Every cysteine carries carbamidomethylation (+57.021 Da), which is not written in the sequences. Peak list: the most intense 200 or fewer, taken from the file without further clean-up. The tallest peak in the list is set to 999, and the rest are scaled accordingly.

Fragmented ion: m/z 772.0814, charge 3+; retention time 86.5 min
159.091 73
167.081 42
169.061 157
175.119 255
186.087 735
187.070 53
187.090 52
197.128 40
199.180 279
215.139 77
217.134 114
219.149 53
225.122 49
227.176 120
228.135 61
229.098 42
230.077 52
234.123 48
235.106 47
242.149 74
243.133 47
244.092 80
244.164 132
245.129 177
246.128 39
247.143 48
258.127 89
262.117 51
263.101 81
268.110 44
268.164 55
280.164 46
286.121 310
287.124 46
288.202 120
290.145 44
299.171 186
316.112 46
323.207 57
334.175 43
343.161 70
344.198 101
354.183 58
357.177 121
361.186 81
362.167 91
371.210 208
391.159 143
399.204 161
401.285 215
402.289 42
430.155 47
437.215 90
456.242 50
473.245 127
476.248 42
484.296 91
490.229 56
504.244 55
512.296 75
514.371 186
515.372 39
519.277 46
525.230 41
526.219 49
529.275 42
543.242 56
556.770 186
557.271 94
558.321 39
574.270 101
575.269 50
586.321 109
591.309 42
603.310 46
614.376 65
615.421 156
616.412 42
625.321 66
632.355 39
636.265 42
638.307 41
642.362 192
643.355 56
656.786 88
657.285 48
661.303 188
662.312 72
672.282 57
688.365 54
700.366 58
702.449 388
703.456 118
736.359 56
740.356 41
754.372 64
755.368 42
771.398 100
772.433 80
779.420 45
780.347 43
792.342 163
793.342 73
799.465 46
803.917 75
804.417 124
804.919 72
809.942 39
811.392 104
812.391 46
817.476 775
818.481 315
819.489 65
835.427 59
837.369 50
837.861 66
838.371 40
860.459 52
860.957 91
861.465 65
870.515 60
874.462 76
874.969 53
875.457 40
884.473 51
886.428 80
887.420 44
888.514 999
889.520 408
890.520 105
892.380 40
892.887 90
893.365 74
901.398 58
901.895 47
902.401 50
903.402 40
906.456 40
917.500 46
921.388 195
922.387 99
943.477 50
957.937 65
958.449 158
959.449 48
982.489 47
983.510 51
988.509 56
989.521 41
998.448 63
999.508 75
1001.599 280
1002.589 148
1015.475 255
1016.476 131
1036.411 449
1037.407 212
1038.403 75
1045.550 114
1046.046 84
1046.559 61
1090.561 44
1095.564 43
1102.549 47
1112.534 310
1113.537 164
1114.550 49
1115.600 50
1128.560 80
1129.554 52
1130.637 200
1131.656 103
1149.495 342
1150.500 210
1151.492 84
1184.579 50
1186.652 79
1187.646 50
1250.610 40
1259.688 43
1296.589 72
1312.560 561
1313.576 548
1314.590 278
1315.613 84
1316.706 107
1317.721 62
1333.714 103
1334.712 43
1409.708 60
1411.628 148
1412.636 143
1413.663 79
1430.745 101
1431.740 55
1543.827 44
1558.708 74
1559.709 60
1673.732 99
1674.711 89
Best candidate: GQLPFVELNGEEIADSTIILR, 99%
Mods: none | Molecular formula: C103H168N26O34 | Monoisotopic mass: 2313.2216 Da | Error: +0.3 ppm | Cleavages seen: 17 of 20 | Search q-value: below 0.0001 | Precursor neutral mass: 2313.222 Da
Fragment matches: 175.119 [y1], 288.202 [y2], 401.285 [y3], 514.371 [y4], 615.421 [y5], 702.449 [y6], 817.476 [y7], 888.514 [y8], 1001.599 [y9], 1130.637 [y10], 1259.688 [y11], 1316.706 [y12], 1430.745 [y13], 1543.827 [y14], 186.087 [b2], 299.171 [b3], 642.362 [b6], 799.465 [y7-H2O], 169.061 [b2-NH3], 754.372 [b7-NH3], 316.112 [int(GEE)], 344.198 [int(PFV)], 357.177 [int(ELN)], 430.155 [int(NGEE)], 456.242 [int(VELN)], 586.321 [int(PFVEL)], 700.366 [int(PFVELN)], 187.090 [b2 isotope], 402.289 [y3 isotope], 515.372 [y4 isotope], 703.456 [y6 isotope], 818.481 [y7 isotope], 819.489 [y7 2nd isotope], 889.520 [y8 isotope], 890.520 [y8 2nd isotope], 1317.721 [y12 isotope], 1431.740 [y13 isotope]
Further peaks fit a co-eluting peptide: GPMLLQDFVYLDEMSHFDR, 3+, precursor 771.70. Ions: 286.121 [b3], 290.145 [y2], 399.204 [b4], 437.215 [y3], 574.270 [y4], 661.303 [y5], 792.342 [y6], 921.388 [y7], 1036.411 [y8], 1149.495 [y9], 1312.560 [y10], 1411.628 [y11], 1673.732 [y13]

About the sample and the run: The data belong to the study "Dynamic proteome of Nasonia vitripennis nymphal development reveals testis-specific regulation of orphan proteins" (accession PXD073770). In terms of species, the sample is from Nasonia vitripennis. Enzyme: trypsin. Instrument used: Q Exactive HF.